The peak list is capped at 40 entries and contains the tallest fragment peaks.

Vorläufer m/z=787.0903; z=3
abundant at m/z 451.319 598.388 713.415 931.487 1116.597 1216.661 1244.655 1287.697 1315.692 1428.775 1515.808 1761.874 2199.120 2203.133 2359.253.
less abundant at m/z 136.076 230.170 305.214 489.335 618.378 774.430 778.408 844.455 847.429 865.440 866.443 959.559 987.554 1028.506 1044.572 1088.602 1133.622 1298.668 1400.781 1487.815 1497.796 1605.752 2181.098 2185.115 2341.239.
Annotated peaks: {"y1": 451.319, "y2": 598.388, "y3": 713.415, "y4": 844.455, "y5": 931.487, "y6": 1044.572, "b6": 987.554, "b7": 1116.597, "b8": 1244.655, "b9": 1315.692, "b10": 1428.775, "b11": 1515.808, "b13": 1761.874, "b9-NH3": 1298.668, "b11-H2O": 1497.796, "a6": 959.559, "a7": 1088.602, "a8": 1216.661, "a9": 1287.697, "a10": 1400.781, "a11": 1487.815, "prec": 2359.253, "tag ion": 305.214}
Proposed peptide: (+304.21)-RPTQAEEQALSMDFK(+304.21), 99%
PTMs: a TMTpro tag on the N-terminus and a TMTpro tag on K15
Elemental formula: C90[13C]14H169N23[15N]4O32S
Calculated monoisotopic mass: 2358.2499 Da
Mass error: -0.3 ppm
Intensity explained: 73%
Bonds covered: 9 of 14
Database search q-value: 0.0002
Precursor neutral mass: 2358.249 Da
Residues the ladder does not order: R1-E6

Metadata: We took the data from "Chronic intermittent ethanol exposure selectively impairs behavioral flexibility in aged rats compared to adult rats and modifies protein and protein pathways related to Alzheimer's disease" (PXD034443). The sample was taken from Rattus norvegicus. Experimental condition: material: hippocampus; time: young adult (8 weeks old at start); tmt mix: ethanol gavage and water gavage rats; fraction: 23. Proteolytic enzyme: trypsin. Measurements were performed with Q Exactive HF as the instrument.